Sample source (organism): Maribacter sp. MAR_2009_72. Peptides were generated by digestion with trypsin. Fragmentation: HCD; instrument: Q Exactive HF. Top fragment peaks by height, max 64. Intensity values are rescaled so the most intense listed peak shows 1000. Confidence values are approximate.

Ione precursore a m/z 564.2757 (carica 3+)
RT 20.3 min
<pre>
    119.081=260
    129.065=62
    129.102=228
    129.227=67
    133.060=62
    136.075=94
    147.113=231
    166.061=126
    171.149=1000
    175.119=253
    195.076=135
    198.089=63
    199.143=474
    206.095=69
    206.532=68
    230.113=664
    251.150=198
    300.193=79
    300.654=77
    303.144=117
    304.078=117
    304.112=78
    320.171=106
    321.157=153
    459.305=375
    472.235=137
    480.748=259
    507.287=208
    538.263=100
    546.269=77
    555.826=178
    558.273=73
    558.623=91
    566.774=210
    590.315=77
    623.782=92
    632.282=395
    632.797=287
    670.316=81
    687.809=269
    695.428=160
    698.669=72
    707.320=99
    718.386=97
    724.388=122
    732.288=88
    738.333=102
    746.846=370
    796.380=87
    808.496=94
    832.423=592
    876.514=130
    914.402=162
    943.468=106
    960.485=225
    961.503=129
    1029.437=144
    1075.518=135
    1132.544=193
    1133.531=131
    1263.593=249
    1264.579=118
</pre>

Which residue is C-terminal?
Lysine, symbol K.

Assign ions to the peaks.
- y1+ +K, 147.113
- y4+ +GVR, 459.305
- y7+ +SGD, 718.386
- y9+ +GG, 832.423
- y10+ +Q, 960.485
- y10++, 480.748
- y11+ +N[+0.9840], 1075.518
- y11++, 538.263
- y12+ +G, 1132.544
- y12++, 566.774
- y13+ +M, 1263.593
- y13++, 632.282
- y15++ +TQ, 746.846
- y16++ +V, 796.380
- b2+ +VV, 199.143
- b3+ +T, 300.193
- y1-H2O+, 129.102
- y10-NH3+, 943.468
- y10-NH3++, 472.235
- y13-NH3++, 623.782
- y14-NH3++, 687.809
- y15-NH3++, 738.333
- a2+, 171.149
- parent-H2O+++, 558.273
- TQ internal, 230.113

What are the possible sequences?
- VVTQMGN[+0.9840]QGGSGDGVRK [99%]

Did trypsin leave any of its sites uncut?
Yes, 1; the enzyme did not cut after R16.

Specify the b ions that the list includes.
b2 and b3.